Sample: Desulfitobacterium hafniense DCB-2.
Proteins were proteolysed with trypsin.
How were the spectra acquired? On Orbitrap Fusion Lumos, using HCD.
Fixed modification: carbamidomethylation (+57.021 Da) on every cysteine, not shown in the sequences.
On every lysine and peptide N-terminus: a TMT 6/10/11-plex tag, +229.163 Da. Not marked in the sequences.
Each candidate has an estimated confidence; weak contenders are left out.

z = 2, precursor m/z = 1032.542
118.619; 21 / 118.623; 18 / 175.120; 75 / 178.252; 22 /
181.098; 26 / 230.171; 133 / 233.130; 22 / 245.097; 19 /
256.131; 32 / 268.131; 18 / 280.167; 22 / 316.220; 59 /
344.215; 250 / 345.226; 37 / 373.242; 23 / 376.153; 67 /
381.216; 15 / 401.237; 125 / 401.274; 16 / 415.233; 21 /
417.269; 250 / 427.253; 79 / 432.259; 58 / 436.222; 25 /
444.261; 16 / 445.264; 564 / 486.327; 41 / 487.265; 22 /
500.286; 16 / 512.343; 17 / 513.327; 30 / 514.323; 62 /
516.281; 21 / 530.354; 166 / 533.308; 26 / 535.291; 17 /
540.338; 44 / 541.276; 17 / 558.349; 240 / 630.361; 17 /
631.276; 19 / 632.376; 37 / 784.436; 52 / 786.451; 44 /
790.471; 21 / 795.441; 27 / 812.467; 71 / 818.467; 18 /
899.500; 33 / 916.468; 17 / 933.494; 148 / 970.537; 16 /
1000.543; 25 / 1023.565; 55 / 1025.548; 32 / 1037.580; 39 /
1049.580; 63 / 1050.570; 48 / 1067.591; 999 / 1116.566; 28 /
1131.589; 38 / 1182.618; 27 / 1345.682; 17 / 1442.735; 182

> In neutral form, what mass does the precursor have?
2063.069 Da, which is the difference m/z − 1.00728 multiplied by 2.

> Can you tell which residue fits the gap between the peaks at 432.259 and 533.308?
Delta = 101.049; match: threonine (T) (residue mass 101.048).

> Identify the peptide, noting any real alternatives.
* NTIPYDPASPM[Oxidation]VTSGIR, 99%

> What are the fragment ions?
175.120 y1, 345.226 y3, 432.259 y4, 533.308 y5, 632.376 y6, 1131.589 y11, 344.215 b1, 445.264 b2, 558.349 b3, 818.467 b5, 933.494 b6, 415.233 y4-NH3, 516.281 y5-NH3, 812.467 y8-CH4SO, 899.500 y9-CH4SO, 970.537 y10-CH4SO, 1067.591 y11-CH4SO, 1182.618 y12-CH4SO, 1345.682 y13-CH4SO, 1442.735 y14-CH4SO, 427.253 b2-H2O, 540.338 b3-H2O, 916.468 b6-NH3, 316.220 a1, 417.269 a2, 530.354 a3, 790.471 a5, 1000.543 p-CH4SO++, 245.097 PM[Oxidation] internal, 256.131 PAS internal, 376.153 PYD internal, 631.276 PYDPAS internal, 230.171 whole tag

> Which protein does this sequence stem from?
Serine hydroxymethyltransferase (glyA, B8FZ69), residues 345 to 361.

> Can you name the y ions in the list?
y1, y3, y4, y5, y6 and y11.